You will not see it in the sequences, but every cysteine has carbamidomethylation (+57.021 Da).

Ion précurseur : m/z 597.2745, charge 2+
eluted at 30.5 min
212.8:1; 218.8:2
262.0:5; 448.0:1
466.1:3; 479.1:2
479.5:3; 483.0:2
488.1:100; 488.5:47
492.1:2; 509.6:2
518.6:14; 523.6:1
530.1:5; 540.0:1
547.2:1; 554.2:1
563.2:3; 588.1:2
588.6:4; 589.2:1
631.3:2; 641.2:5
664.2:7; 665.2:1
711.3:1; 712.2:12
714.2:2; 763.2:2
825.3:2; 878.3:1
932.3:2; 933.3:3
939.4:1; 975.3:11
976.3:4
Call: FAPDVTADDSR
Posterior probability: 99%
Could also be: none in contention
Modified residues: none
Chemical formula: C50H76N14O20
Calculated mass: 1192.5360 Da
Precursor error: -1.3 ppm
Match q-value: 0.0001
Neutral mass: 1192.534 Da
Order not shown by the fragments: F1-A2, P3-V5, S10-R11
Ion assignments: 218.8 -> b2, 262.0 -> y2, 479.1 -> y9-18^2, 488.1 -> y9^2, 492.1 -> y4, 530.1 -> b5, 563.2 -> y5, 588.1 -> prec-18^2, 664.2 -> y6, 665.2 -> y6 M+1, 932.3 -> b9, 975.3 -> y9, 976.3 -> y9 M+1

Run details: Sample origin: Rhizobium cf. leguminosarum. Recorded for this sample: material: whole cell lysate; treatment: sulfoquinovose. Proteolysis: trypsin. Note that the data were acquired on LTQ Orbitrap Elite with CID fragmentation. MS2 resolution: low (0.5 m/z tolerance).